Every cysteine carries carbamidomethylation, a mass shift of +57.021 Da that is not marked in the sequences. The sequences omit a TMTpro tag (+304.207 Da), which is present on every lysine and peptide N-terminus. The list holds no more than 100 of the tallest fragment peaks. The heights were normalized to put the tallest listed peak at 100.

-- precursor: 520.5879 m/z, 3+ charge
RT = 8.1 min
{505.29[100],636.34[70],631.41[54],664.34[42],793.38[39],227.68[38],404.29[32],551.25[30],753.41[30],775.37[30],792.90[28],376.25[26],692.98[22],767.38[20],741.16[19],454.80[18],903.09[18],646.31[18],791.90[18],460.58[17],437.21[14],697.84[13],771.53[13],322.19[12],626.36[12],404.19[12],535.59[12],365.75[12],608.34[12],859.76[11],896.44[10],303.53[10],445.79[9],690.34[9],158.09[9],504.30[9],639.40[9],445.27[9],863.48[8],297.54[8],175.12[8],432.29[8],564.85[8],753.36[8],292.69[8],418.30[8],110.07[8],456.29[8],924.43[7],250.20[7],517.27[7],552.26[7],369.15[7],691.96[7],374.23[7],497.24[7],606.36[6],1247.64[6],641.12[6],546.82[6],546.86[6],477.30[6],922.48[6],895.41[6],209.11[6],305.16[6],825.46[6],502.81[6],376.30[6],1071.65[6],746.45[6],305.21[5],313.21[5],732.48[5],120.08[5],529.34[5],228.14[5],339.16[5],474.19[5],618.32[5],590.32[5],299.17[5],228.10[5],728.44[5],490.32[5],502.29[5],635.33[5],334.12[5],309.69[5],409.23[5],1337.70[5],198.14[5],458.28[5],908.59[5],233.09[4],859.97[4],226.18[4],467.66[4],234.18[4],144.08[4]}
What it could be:
#1 AEMMELNDRF (99%)
Modifications: only the fixed ones | Monoisotopic mass: 1558.7444 Da | Intensity explained: 37% | Bond coverage: 9 of 9 | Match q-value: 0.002 | Protein match: Glial fibrillary acidic protein (GFAP, P14136) | Species: Homo sapiens | Measured neutral mass: 1558.742 Da | Specificity: one end was not made by the enzyme | Stretches of unproven order: none
Fragment annotation: 322.19 y2 +RF; 437.21 y3 +D; 551.25 y4 +N; 664.34 y5 +L; 793.38 y6 +E; 924.43 y7 +M; 376.25 b1 +A; 505.29 b2 +E; 636.34 b3 +M; 767.38 b4 +M; 896.44 b5 +E; 697.84 b9^2; 305.16 y2-17; 775.37 y6-18; 618.32 b3-18; 477.30 a2; 608.34 a3; 120.08 F immonium; 305.21 whole tag

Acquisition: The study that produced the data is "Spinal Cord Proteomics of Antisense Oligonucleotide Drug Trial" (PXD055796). This one is from Homo sapiens. Sample details: run type: fraction series; material: spinal cord tissue; extract: high-pH reversed-phase peptide fraction; fraction: 54. Protease for the digest: trypsin. Fragmentation was carried out by HCD, with Orbitrap Astral as the instrument.